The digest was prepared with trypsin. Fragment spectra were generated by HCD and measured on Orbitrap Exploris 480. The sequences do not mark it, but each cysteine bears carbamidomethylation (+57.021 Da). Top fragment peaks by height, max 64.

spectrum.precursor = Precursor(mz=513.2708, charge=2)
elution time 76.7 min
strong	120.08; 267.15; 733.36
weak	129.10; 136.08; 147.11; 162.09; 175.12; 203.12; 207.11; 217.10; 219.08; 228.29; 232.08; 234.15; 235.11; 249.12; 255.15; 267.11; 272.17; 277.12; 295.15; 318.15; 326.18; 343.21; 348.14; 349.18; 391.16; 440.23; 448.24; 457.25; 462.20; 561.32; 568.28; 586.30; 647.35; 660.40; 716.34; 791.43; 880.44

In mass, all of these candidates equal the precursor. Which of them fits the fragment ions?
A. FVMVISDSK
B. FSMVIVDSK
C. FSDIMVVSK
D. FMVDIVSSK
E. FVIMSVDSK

Which one? B, FSMVIVDSK. A count of matched b and y ions gives 3 for A, 8 for B, 4 for C, 2 for D and 4 for E.

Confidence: confident, 99%
What each peak is:
147.11 → y1
234.15 → y2
349.18 → y3
448.24 → y4
561.32 → y5
660.40 → y6
791.43 → y7
235.11 → b2
129.10 → y1-H2O
217.10 → b2-H2O
348.14 → b3-H2O
207.11 → a2
219.08 → int SM
318.15 → int SMV
120.08 → Imm-F